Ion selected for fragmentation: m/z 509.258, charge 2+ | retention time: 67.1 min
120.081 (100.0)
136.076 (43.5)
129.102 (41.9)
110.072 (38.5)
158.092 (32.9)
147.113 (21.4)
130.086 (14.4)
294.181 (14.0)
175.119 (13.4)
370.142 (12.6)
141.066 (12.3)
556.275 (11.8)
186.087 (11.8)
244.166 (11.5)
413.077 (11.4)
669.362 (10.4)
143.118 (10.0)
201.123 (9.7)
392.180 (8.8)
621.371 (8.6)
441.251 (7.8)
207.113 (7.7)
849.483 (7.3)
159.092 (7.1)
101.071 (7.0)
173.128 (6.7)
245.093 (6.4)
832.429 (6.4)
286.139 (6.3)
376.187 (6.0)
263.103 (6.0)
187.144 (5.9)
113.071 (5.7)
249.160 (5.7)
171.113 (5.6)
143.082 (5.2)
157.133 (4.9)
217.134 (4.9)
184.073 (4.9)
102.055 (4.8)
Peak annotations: imm. F (120.081), imm. Y (136.076), y1-H2O+ (129.102), a2+ (158.092), y1+ (147.113), y1-NH3+ (130.086), y2+ (294.181), y4+ (556.275), b2+ (186.087), y5+ (669.362), internal-YLD (392.180), y3+ (441.251), y6+ (832.429), internal-LDF (376.187), internal-DF (263.103)
Suggested sequence: NAYLDFFK
Assignment confidence: very strong
Also possible: none
From protein: Alanine--tRNA ligase, cytoplasmic (AlaRS, Q9VLM8)
Protein positions: 11-18

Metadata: Source species: Drosophila melanogaster. The proteins had been digested by trypsin. The spectra come from Q Exactive, and fragmentation was by HCD.